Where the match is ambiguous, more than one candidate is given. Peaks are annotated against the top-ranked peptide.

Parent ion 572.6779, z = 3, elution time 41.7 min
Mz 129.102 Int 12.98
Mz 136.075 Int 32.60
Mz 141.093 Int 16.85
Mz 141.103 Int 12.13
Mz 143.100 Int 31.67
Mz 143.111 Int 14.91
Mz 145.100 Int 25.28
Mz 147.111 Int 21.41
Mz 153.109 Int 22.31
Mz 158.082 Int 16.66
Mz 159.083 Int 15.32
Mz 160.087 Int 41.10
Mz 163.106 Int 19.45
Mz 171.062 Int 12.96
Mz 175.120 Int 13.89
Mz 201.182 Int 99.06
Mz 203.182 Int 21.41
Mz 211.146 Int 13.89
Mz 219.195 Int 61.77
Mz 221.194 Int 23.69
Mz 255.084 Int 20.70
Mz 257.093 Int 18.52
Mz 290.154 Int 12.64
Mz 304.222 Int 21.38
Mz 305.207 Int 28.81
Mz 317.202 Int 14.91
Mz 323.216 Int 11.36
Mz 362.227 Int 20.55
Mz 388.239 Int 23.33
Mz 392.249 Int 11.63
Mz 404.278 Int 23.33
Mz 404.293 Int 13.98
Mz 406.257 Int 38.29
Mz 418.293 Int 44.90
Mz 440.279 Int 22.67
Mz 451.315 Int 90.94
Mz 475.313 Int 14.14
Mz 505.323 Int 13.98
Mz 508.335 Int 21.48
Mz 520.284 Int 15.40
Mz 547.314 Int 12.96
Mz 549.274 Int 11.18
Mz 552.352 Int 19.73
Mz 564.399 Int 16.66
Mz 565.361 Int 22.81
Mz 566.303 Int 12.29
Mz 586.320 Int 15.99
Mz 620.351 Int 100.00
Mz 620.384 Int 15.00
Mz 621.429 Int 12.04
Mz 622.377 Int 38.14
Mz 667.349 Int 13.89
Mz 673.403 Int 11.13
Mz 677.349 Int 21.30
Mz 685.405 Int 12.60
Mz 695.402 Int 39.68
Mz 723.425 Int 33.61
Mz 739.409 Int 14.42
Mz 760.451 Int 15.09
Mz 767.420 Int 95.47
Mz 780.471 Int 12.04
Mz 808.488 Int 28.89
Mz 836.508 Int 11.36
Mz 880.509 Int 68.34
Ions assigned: y1 +K(+304.21) at 451.315, y2 +G at 508.335, y3 +G at 565.361, y4 +G at 622.377, y5 +T at 723.425, y6 +I at 836.508, b1 +(+304.21)-L at 418.293, b2 +S at 505.323, b3 +D at 620.351, b4 +F at 767.420, b5 +L at 880.509
Peptide call: (+304.21)-LSDFLITGGGK(+304.21), 0.90
Modified residues: an iTRAQ 8-plex tag on the N-terminus and an iTRAQ 8-plex tag on K11
Molecular formula: C64[13C]14H130N18[15N]2O22
Theoretical neutral mass: 1715.0079 Da
Precursor mass error: +2.3 ppm
Explained intensity: 32%
Cleavages seen: 10 of 10
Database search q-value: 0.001
Source protein: Signal-induced proliferation-associated 1-like protein 1 (Sipa1l1, Q8C0T5)
Protein positions: 243-253
Protein's organism: Mus musculus
Neutral mass: 1715.012 Da
Stretches of unproven order: none

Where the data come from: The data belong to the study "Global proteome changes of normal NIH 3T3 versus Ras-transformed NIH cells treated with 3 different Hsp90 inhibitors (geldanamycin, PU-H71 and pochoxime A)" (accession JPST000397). The origin of the sample is Mus musculus. Sample conditions: material: cultured fibroblast cells; time: 24 h treatment; medium: DMEM with 10% fetal bovine serum; mixed in run: normal NIH-3T3 and Ras-transformed NIH-3T3 cells treated with vehicle (DMSO), geldanamycin, PU-H71 or pochoxime A. The digesting enzyme was trypsin. These spectra were measured on TripleTOF 5600.